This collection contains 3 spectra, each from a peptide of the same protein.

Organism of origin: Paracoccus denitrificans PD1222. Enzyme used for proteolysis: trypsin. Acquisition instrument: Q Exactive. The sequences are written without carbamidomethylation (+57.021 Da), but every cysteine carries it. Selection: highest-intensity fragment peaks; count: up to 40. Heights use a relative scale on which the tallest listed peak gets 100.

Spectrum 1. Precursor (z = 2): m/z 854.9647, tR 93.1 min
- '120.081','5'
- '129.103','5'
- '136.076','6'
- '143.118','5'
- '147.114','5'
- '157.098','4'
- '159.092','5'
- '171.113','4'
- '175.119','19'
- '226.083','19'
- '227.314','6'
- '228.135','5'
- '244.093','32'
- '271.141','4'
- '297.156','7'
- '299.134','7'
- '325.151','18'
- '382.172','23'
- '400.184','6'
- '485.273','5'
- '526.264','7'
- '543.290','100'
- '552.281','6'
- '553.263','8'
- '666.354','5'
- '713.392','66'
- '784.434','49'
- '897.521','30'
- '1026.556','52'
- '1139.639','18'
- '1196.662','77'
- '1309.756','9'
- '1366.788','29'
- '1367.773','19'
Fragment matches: y1 +R = 175.119, y5 = 543.290, y7 +GI = 713.392, y8 +A = 784.434, y9 +L = 897.521, y10 +E = 1026.556, y11 +L = 1139.639, y12 +G = 1196.662, y13 +L = 1309.756, y14 +G = 1366.788, b2 +EN = 244.093, b4 +VG = 400.184, y5-NH3 = 526.264, b2-H2O = 226.083, b3-H2O = 325.151, b4-H2O = 382.172, b6-H2O = 552.281, b6-NH3 = 553.263, b7-NH3 = 666.354, VG-CO internal = 129.103, GL-CO internal = 143.118, VG internal = 157.098, GL internal = 171.113, GLG internal = 228.135, NVG internal = 271.141
Putative peptide: ENVGLGLELAGIPAAER (prob. 0.99)

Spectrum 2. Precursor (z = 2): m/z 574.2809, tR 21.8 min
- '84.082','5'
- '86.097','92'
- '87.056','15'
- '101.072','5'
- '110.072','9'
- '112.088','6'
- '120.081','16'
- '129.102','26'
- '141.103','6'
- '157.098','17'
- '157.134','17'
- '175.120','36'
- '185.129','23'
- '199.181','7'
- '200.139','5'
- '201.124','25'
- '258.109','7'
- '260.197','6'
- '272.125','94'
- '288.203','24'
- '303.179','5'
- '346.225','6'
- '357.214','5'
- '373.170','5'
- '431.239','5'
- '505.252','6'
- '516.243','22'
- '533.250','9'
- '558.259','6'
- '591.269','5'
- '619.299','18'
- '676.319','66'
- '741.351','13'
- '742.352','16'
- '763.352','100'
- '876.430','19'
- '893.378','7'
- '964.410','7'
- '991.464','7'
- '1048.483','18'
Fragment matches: y1 +R = 175.120, y2 +Q = 303.179, y3 +Q = 431.239, y5 +GM = 619.299, y6 +G = 676.319, y7 +S = 763.352, y8 +L = 876.430, y9 +D = 991.464, y10 +G = 1048.483, b2 +VG = 157.098, b3 +D = 272.125, y7-H2O^2 = 373.170, a2 = 129.102, LS internal = 201.124, imm. L/I = 86.097, imm. Q = 101.072, imm. R-NH3 = 112.088
Putative peptide: VGDLSGGMQQR (prob. 0.99)

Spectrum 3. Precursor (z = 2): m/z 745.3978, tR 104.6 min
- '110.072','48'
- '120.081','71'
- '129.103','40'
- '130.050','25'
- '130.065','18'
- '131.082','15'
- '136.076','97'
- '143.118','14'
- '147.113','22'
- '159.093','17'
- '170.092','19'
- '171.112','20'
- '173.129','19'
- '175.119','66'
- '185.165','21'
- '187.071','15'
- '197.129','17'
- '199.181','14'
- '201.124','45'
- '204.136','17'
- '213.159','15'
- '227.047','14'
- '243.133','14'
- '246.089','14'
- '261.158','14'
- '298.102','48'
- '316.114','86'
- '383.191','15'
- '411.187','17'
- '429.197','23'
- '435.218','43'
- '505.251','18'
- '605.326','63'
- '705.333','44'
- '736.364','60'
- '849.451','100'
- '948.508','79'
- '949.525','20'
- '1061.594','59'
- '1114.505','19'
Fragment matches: y1 +K = 147.113, y2 +G = 204.136, y5 +SGS = 435.218, y7 +GL = 605.326, y8 +M = 736.364, y9 +L = 849.451, y10 +V = 948.508, y11 +L = 1061.594, b2 +EG = 187.071, b3 +E = 316.114, b4 +I = 429.197, y1-H2O = 129.103, b3-H2O = 298.102, b4-H2O = 411.187, GL-CO internal = 143.118, GL internal = 171.112, LS-CO internal = 173.129, LV-CO internal = 185.165, LS internal = 201.124, LV internal = 213.159, EI internal = 243.133
Putative peptide: EGEILVLMGLSGSGK (prob. 0.99)

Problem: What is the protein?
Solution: ABC transporter related protein (Pden_1901, A1B3A2).

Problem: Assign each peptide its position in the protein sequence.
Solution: EGEILVLMGLSGSGK (60-74), ENVGLGLELAGIPAAER (136-152), VGDLSGGMQQR (173-183).

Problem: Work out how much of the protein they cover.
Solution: 12% of the protein: 43 of 352 residues.